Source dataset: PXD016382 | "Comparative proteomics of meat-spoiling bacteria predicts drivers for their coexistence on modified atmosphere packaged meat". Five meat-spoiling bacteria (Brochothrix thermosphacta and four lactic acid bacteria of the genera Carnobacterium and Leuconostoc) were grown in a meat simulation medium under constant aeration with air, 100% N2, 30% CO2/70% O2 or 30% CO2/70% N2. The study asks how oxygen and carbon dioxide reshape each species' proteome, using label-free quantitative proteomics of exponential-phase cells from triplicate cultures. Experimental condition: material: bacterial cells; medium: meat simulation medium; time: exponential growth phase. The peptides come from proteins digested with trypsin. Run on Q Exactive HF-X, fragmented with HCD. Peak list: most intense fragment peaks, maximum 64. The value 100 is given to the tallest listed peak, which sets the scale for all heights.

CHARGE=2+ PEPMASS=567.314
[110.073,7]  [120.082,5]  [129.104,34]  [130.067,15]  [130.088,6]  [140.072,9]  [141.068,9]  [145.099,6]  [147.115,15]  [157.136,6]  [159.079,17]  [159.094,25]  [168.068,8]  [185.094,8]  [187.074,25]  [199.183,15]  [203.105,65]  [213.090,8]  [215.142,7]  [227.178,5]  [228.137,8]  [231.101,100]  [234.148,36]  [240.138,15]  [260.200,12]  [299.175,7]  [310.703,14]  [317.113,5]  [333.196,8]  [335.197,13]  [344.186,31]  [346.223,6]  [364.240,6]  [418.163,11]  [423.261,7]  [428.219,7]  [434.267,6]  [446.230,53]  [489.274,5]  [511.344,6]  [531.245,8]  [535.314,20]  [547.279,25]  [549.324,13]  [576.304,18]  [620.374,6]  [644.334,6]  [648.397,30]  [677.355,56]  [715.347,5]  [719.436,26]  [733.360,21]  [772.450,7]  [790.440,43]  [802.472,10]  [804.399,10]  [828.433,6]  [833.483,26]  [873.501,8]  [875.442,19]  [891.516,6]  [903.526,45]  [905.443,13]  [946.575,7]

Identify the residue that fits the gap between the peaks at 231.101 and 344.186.
With a residue mass of 113.084, leucine or isoleucine (L/I) matches the gap of 113.085.

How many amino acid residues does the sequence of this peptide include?
Peptide length = 10 residues.

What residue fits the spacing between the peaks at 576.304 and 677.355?
The match is threonine (T): gap 101.051, residue mass 101.048.

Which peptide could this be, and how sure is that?
TELLTSNDIK [confident]

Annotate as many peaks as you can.
147.115 [y1], 260.200 [y2], 489.274 [y4], 576.304 [y5], 677.355 [y6], 790.440 [y7], 903.526 [y8], 231.101 [b2], 344.186 [b3], 129.104 [y1-18], 130.088 [y1-17], 213.090 [b2-18], 203.105 [a2], 317.113 [int SND], 418.163 [int TSND]
Apparently also in the isolation window: GEINALTVTSK (2+, m/z 566.82): 187.074 [b2], 234.148 [y2], 335.197 [y3], 434.267 [y4], 535.314 [y5], 648.397 [y6], 719.436 [y7], 833.483 [y8], 946.575 [y9]